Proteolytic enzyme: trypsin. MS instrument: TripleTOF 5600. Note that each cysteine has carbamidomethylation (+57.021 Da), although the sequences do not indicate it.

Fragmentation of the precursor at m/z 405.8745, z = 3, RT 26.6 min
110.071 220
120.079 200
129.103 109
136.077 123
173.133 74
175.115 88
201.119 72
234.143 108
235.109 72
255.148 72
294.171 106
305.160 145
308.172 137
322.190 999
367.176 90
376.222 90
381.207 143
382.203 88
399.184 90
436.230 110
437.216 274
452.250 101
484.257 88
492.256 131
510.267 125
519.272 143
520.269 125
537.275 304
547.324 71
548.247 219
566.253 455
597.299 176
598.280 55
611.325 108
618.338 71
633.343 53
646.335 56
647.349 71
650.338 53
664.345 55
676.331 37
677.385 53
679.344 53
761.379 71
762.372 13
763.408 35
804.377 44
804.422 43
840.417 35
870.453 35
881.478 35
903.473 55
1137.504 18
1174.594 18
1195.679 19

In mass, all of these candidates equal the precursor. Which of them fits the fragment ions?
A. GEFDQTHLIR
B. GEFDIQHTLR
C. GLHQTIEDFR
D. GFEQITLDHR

GLHQTIEDFR, choice C. In terms of matched b and y ions, the counts are 0 for A, 0 for B, 7 for C and 1 for D.

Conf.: 0.99
Fragment annotation:
m/z 110.071: imm H
m/z 120.079: imm F
m/z 305.160: y2-NH3
m/z 308.172: b3
m/z 322.190: y2
m/z 367.176: internal HQT
m/z 381.207: b7-H2O 2+
m/z 436.230: b4
m/z 437.216: y3
m/z 519.272: b5-H2O
m/z 537.275: b5
m/z 548.247: y4-H2O
m/z 566.253: y4
m/z 633.343: b6-NH3
m/z 679.344: y5
m/z 761.379: b7-H2O
m/z 762.372: b7-NH3